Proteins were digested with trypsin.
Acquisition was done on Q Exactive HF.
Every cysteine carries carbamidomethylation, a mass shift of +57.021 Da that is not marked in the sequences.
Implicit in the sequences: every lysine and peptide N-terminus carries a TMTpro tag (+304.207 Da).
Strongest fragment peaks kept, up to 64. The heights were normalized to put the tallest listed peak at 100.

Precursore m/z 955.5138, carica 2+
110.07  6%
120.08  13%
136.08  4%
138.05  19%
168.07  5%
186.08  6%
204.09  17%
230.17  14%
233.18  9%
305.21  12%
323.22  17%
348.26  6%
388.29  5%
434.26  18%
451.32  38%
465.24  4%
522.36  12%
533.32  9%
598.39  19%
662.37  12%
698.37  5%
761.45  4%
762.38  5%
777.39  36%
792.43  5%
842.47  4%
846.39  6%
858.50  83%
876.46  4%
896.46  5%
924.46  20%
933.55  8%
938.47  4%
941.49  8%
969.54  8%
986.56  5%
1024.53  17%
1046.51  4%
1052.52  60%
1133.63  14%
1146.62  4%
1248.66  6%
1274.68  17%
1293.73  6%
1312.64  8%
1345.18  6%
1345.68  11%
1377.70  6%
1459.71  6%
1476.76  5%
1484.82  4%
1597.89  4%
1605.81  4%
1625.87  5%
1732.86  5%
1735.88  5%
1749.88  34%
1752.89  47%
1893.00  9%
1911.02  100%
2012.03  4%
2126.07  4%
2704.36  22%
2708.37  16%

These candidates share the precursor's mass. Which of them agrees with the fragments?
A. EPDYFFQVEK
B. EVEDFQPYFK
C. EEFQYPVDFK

Selected: B, EVEDFQPYFK. The b and y ions that match come to 4 for A, 17 for B and 6 for C.

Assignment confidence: 0.99
Fragment annotation: F immonium 120.08; Y immonium 136.08; whole tag 305.21; b1 434.26; y1 451.32; b2 533.32; y2 598.39; b3 662.37; y3 761.45; b4 777.39; y4 858.50; b5 924.46; y5-NH3 969.54; y5 986.56; a6 1024.53; b6 1052.52; y6 1133.63; y7 1248.66; b8 1312.64; y8 1377.70; b9 1459.71; y9 1476.76